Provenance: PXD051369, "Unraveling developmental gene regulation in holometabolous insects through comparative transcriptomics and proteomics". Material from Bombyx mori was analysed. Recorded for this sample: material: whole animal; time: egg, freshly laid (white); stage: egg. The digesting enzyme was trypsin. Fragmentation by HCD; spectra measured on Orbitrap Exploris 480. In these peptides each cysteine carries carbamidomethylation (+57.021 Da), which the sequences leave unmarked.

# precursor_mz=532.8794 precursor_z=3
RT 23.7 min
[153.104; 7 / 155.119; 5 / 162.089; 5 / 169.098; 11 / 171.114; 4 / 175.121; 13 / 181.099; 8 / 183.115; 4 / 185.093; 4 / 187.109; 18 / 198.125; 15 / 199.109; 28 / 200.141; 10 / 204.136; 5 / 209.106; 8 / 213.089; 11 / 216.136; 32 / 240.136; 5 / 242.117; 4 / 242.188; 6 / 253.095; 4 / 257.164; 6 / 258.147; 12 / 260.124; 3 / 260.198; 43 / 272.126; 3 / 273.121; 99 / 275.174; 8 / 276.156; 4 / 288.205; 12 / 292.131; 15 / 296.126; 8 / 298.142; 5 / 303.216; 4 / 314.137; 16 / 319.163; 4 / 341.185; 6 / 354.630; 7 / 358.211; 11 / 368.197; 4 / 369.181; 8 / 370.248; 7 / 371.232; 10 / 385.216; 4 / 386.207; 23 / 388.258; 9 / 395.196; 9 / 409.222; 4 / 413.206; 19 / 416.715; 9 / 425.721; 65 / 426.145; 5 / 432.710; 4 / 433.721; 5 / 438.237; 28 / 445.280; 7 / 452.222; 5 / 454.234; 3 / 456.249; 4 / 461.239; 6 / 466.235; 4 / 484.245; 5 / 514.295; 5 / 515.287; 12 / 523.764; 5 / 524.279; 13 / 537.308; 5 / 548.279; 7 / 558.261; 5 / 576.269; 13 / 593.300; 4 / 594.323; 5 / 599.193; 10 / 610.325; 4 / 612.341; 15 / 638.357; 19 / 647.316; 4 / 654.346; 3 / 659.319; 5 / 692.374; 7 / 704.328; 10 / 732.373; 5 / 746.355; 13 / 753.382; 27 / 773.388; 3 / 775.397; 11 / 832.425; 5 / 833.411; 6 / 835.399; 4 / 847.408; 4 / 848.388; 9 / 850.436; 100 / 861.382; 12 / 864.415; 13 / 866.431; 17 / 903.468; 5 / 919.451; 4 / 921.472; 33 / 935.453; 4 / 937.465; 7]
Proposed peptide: HACDDHDSSYYAR 0.90
Calculated mass: 1595.6059 Da
Mass error: +6.5 ppm
Share of listed intensity explained: 6%
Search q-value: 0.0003
Species: Bombyx mori
Neutral mass: 1595.616 Da
Matched peaks: 175.121 = y1 | 409.222 = y3 | 659.319 = y5 | 746.355 = y6 | 861.382 = y7 | 209.106 = b2 | 599.193 = b5 | 426.145 = b7++